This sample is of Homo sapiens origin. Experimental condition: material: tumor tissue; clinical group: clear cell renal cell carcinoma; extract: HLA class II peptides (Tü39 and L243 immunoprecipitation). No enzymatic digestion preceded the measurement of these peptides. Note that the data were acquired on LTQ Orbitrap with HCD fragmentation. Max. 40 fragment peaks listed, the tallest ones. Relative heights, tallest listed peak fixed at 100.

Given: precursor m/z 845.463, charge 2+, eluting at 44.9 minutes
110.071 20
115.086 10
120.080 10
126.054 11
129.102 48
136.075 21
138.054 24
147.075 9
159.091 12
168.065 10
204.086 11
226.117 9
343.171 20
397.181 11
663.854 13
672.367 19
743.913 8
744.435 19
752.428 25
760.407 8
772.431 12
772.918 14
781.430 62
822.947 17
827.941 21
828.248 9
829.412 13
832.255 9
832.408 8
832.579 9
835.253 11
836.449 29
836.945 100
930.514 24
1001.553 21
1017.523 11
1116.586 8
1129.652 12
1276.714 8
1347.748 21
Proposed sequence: GERAFKAWAVARLSQ
Probability correct: 0.99
Share of listed intensity explained: 54%
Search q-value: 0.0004
Protein: Albumin (ALB, P02768)
Residues: 231-245
Protein's organism: Homo sapiens
Observed mass: 1688.911 Da
Fragment ions: 120.080 = imm. F, 147.075 = y1, 159.091 = imm. W, 343.171 = b3, 397.181 = b4-NH3, 663.854 = b12-NH3(2+), 672.367 = b12(2+), 743.913 = y13-NH3(2+), 744.435 = y7, 752.428 = y13(2+), 760.407 = b7, 772.431 = b14(2+), 836.449 = parent-H2O(2+), 836.945 = parent-NH3(2+), 930.514 = y8, 1001.553 = y9, 1017.523 = b9, 1116.586 = b10, 1129.652 = y10, 1276.714 = y11, 1347.748 = y12